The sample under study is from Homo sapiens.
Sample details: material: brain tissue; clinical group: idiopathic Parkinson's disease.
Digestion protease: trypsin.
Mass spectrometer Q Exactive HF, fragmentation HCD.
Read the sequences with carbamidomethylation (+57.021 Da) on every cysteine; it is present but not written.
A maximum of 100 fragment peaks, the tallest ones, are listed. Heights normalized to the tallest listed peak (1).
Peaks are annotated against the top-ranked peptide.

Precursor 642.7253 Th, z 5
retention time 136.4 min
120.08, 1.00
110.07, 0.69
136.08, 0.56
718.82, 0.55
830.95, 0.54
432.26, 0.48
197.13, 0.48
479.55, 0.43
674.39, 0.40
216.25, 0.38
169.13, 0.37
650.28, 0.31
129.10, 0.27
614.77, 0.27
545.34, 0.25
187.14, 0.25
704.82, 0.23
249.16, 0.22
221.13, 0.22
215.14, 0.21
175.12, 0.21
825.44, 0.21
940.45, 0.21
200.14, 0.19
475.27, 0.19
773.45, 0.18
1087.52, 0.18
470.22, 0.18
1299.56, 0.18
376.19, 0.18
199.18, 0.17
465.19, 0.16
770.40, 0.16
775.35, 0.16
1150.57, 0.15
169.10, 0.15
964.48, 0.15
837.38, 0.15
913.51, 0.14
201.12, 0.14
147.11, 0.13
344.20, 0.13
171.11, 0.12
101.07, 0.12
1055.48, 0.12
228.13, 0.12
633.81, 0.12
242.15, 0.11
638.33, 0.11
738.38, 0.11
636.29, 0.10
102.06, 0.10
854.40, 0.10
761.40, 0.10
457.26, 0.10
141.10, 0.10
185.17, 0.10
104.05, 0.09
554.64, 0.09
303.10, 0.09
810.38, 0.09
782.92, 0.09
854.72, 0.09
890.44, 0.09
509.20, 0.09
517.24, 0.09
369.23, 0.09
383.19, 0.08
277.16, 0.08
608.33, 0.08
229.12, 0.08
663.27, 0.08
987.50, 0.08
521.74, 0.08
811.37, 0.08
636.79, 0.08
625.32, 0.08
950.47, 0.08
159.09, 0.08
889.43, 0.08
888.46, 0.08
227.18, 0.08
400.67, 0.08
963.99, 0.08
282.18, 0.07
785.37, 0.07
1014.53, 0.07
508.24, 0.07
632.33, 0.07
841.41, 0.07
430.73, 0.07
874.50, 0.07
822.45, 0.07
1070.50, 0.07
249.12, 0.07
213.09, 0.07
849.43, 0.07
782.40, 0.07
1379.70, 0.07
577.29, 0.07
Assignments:
175.12,y(1)
432.26,y(4)
545.34,y(5)
674.39,y(6)
773.45,y(7)
1150.57,y(10)
1379.70,y(12)
830.95,y(15)++
663.27,b(5)
400.67,b(6)++
465.19,b(7)++
521.74,b(8)++
614.77,b(10)++
1299.56,b(11)
650.28,b(11)++
718.82,b(12)++
479.55,b(12)+++
775.35,b(13)++
517.24,b(13)+++
738.38,y(13)-NH3++
822.45,y(15)-NH3++
282.18,int. LPA
102.06,E immonium
110.07,H immonium
120.08,F immonium
Candidate: DRFEDHEIEGAHLPALTKDDFVELGVTR
P(correct): 0.99
Elemental formula: C141H217N39O47
Monoisotopic mass: 3208.5789 Da
Precursor error: +3.5 ppm
Matched intensity: 40%
Backbone bonds with an ion: 15 of 27
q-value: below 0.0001
Protein: SH3 and multiple ankyrin repeat domains protein 3 (SHANK3, Q9BYB0)
Protein positions: 1762-1789
Measured neutral mass: 3208.590 Da
Order not fixed by the main ion series: D1-D5, E9-G10, P14-L16, T17-K18, D19-F21, G25-T27